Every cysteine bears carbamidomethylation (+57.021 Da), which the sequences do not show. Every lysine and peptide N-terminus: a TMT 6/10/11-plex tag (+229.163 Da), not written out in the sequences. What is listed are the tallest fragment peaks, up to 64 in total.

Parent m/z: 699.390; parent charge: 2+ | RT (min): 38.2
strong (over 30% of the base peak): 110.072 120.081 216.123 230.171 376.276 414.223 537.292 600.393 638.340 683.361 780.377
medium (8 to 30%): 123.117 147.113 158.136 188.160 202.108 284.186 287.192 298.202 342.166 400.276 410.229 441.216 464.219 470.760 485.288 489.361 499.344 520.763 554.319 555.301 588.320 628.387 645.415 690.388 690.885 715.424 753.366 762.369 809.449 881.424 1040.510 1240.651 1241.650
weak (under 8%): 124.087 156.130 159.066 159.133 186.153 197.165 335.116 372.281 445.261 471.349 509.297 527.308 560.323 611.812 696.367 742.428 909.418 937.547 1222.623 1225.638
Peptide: GLVENELK with a calcium ion in place of two protons (+37.947 Da) (unlocalised)
Probability: 90%
Source protein: LIM and cysteine-rich domains protein 1 (Lmcd1, Q8VEE1) | Position in protein: 173-180 | Measured neutral mass: 1396.765 Da
Annotation:
376.276: y1
489.361: y2
287.192: b1
400.276: b2
499.344: b3
628.387: b4
742.428: b5
909.418: b6
638.340: y3-H2O
753.366: y4-NH3
881.424: y5-H2O
441.216: y5-H2O²⁺
372.281: a2
471.349: a3
600.393: a4
690.388: precursor-H2O²⁺
230.171: tag ion
690.885: precursor-H2O²⁺ M+1

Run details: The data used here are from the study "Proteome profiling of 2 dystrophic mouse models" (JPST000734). Source organism: Mus musculus. Sample conditions: strain: C57BL/6 background; material: tibialis anterior muscle; health: mixed: healthy and Duchenne muscular dystrophy models; time: 80 weeks of age; multiplexed genotypes: wild type, mdx, mdx52 (3 mice each); fraction: IEF fraction 56. Proteolysis: trypsin. MS/MS on Q Exactive, fragmentation by HCD.